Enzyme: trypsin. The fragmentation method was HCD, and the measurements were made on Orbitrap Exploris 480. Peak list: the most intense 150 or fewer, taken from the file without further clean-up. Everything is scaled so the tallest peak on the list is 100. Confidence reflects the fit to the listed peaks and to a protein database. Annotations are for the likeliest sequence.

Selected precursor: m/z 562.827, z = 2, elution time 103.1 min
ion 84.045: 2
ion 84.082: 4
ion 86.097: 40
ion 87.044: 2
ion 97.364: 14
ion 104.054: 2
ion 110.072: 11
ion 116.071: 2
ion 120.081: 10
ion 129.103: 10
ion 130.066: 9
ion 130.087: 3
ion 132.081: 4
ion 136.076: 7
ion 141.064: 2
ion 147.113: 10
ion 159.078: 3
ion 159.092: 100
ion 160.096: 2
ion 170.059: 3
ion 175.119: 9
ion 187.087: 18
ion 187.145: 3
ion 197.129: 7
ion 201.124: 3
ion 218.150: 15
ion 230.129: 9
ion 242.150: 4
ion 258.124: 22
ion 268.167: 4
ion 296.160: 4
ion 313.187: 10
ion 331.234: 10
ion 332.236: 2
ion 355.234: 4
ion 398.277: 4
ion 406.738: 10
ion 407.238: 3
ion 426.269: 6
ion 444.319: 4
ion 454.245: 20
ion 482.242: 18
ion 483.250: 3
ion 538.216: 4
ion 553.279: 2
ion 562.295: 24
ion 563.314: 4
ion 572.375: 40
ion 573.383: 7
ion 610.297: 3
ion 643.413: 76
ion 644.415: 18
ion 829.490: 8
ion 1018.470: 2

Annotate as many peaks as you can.
147.113 y1 +K
218.150 y2 +A
331.234 y3 +L
444.319 y4 +L
572.375 y6 +GA
643.413 y7 +A
829.490 y8 +W
296.160 b3 +(pyro)-QLA
482.242 b4 +W
553.279 b5 +A
610.297 b6 +G
129.103 y1-H2O
130.087 y1-NH3
201.124 y2-NH3
406.738 y8-NH3++
84.045 a1
197.129 a2
268.167 a3
454.245 a4
230.129 int(AW-CO)
242.150 int(GAL)
258.124 int(AW)
313.187 int(AGAL)
355.234 int(GALL)
84.082 K-NH3 immonium
86.097 L/I immonium
159.092 W immonium
160.096 W immonium M+1
332.236 y3 M+1
407.238 y8-NH3++ M+1
573.383 y6 M+1
644.415 y7 M+1

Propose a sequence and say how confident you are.
(pyro)-QLAWAGALLAK [0.99]